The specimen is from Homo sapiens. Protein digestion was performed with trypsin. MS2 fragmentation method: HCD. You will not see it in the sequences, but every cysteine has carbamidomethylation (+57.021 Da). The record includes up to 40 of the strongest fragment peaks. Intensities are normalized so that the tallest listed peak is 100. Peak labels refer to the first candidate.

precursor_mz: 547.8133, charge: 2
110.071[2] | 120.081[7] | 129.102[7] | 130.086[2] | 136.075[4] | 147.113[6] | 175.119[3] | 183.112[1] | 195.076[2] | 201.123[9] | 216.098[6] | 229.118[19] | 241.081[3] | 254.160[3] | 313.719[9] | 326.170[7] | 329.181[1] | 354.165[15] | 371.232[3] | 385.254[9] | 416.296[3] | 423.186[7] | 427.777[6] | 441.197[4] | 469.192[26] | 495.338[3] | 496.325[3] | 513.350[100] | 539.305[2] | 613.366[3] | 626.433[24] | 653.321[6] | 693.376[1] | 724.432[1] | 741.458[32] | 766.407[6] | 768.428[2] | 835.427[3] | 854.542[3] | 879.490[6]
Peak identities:
- 147.113: y1 +K
- 416.296: y3 +RI
- 513.350: y4 +P
- 626.433: y5 +I
- 313.719: y5 2+
- 741.458: y6 +D
- 371.232: y6 2+
- 854.542: y7 +I
- 427.777: y7 2+
- 241.081: b2 +(pyro)-QE
- 354.165: b3 +I
- 469.192: b4 +D
- 835.427: b7 +IPR
- 129.102: y1-H2O
- 130.086: y1-NH3
- 495.338: y4-H2O
- 496.325: y4-NH3
- 724.432: y6-NH3
- 326.170: a3
- 441.197: a4
- 539.305: precursor-NH3 2+
- 201.123: int ID-CO
- 229.118: int ID
- 254.160: int PR
Candidate: (pyro)-QEIDIPRIK (confidence 0.99)
Explained intensity: 82%
Bond coverage: 7 of 8
Order not shown by the fragments: Q1-E2